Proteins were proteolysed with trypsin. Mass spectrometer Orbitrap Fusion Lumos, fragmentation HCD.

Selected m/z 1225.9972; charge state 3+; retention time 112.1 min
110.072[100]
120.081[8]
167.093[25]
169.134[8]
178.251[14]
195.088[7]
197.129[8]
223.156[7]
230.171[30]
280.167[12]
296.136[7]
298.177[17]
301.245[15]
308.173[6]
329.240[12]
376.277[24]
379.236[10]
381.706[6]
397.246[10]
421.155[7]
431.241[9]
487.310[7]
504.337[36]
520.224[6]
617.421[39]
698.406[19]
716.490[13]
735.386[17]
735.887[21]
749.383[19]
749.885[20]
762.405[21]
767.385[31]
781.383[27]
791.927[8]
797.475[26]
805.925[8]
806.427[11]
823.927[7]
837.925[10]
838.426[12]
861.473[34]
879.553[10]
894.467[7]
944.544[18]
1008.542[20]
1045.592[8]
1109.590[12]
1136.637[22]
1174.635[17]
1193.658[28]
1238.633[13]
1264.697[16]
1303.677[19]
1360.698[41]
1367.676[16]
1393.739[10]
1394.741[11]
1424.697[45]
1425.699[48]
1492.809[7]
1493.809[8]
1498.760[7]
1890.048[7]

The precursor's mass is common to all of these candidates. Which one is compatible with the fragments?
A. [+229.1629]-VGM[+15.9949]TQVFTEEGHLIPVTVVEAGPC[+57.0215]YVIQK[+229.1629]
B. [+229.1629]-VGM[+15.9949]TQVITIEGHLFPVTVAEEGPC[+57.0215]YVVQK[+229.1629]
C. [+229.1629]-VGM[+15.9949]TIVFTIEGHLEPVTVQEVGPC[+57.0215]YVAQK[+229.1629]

[+229.1629]-VGM[+15.9949]TQVFTEEGHLIPVTVVEAGPC[+57.0215]YVIQK[+229.1629], candidate A. b and y ions matched to peaks: 21 for A, 5 for B and 4 for C.

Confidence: 99%
Peaks accounted for:
376.277: y1 +K[+229.1629]
504.337: y2 +Q
617.421: y3 +I
716.490: y4 +V
879.553: y5 +Y
1136.637: y7 +PC[+57.0215]
1193.658: y8 +G
1264.697: y9 +A
1393.739: y10 +E
1492.809: y11 +V
329.240: b1 +[+229.1629]-V
762.405: b5
861.473: b6 +V
1008.542: b7 +F
1109.590: b8 +T
1238.633: b9 +E
1367.676: b10 +E
1424.697: b11 +G
781.383: b12(2+) +H
837.925: b13(2+) +L
894.467: b14(2+) +I
487.310: y2-NH3
698.406: b5-CH4SO
797.475: b6-CH4SO
944.544: b7-CH4SO
1045.592: b8-CH4SO
1174.635: b9-CH4SO
1303.677: b10-CH4SO
1360.698: b11-CH4SO
301.245: a1
167.093: GH-CO internal
169.134: PV-CO internal
195.088: GH internal
197.129: PV internal
280.167: PVT-H2O internal
298.177: PVT internal
308.173: GHL internal
397.246: PVTV internal
421.155: PC[+57.0215]Y internal
520.224: PC[+57.0215]YV internal
110.072: Imm-H
120.081: Imm-F
230.171: intact tag
838.426: b13(2+) isotope
1394.741: y10 isotope
1425.699: b11 isotope
1493.809: y11 isotope